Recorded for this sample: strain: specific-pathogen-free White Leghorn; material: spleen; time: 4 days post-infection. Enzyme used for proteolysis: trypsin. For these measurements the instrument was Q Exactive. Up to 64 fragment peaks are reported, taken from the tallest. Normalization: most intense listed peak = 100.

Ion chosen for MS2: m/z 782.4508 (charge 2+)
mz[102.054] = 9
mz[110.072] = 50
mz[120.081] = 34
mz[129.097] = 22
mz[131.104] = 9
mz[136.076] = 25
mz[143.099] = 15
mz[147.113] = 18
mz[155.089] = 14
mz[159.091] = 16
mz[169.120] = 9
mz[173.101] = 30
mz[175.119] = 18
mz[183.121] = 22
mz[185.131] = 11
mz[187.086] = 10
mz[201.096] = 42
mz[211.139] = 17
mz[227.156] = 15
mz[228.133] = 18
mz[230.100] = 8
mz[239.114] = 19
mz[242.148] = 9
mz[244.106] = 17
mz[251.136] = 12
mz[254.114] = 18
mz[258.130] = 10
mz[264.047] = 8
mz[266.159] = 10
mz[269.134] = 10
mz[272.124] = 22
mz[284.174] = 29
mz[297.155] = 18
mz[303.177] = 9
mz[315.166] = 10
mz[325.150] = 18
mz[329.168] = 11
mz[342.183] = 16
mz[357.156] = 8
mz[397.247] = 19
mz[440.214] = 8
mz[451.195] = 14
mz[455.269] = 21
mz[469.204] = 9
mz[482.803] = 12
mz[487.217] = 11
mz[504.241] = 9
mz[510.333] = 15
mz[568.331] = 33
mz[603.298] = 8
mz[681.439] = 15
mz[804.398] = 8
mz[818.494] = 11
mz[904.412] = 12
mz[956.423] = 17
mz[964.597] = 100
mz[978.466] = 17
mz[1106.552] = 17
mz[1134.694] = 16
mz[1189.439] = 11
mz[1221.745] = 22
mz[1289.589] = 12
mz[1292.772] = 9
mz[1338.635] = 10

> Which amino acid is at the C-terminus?
Lysine, i.e. K.

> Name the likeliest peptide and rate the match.
EAAASGLPLMIIIHK (confidence 99%)

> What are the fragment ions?
102.054: a1 | 110.072: Imm-H | 147.113: y1 | 254.114: b3-18 | 266.159: y2-18 | 272.124: b3 | 284.174: y2 | 325.150: b4-18 | 342.183: internal-PLM | 455.269: internal-LPLM | 469.204: b6-18 | 482.803: y8^2 | 487.217: b6 | 510.333: y4 | 681.439: internal-PLMIII | 964.597: y8 | 1134.694: y10 | 1221.745: y11 | 1292.772: y12